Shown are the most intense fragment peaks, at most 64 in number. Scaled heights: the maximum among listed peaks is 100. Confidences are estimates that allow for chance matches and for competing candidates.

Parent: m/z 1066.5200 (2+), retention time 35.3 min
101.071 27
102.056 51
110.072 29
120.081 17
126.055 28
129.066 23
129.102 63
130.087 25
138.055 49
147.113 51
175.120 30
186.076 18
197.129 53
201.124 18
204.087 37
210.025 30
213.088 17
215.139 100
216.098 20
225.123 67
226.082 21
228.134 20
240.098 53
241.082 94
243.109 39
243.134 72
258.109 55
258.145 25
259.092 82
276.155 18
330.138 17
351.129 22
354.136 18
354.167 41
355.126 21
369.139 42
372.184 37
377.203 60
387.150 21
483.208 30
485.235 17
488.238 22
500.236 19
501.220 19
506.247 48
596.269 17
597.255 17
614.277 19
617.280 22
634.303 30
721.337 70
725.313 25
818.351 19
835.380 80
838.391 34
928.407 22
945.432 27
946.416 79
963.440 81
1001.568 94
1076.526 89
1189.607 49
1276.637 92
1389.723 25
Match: ELEEQNLSLIQNSQETEK
Confidence: 0.99
Other candidates: nothing close
Calculated monoisotopic mass: 2131.0281 Da
Cleavages seen: 14 of 17
Source protein: Cilia- and flagella-associated protein 100 (CFAP100, Q494V2)
Location: 396-413
Stretches of unproven order: E1-L2, Q5-N6
Marked peaks: y(1)+ +K (147.11), y(2)+ +E (276.16), y(3)+ +T (377.20), y(4)+ +E (506.25), y(5)+ +Q (634.30), y(6)+ +S (721.34), y(7)+ +N (835.38), y(8)+ +Q (963.44), y(9)+ +I (1076.53), y(10)+ +L (1189.61), y(11)+ +S (1276.64), y(12)+ +L (1389.72), b(2)+ +EL (243.13), b(4)+ +EE (501.22), y(1)-H2O+ (129.10), y(1)-NH3+ (130.09), y(2)-H2O+ (258.15), y(4)-H2O+ (488.24), y(5)-NH3+ (617.28), y(7)-NH3+ (818.35), y(8)-H2O+ (945.43), y(8)-NH3+ (946.42), b(2)-H2O+ (225.12), b(3)-H2O+ (354.17), b(4)-H2O+ (483.21), b(6)-H2O+ (725.31), b(7)-H2O+ (838.39), a(1)+ (102.06), a(2)+ (215.14), internal LS (201.12), internal SQ (216.10), internal NL (228.13), internal EQ-H2O (240.10), internal EE-H2O (241.08), internal QN (243.11), internal EQ (258.11), internal EE (259.09), internal QNS (330.14), internal EEQ-H2O (369.14), internal EEQ (387.15), internal EQNL (485.24), internal LEEQ (500.24), imm(Q) (101.07)

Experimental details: Material from Homo sapiens was analysed. Sample details: material: ejaculated spermatozoa. Proteolysis was carried out with trypsin. For these spectra the fragmentation method was HCD.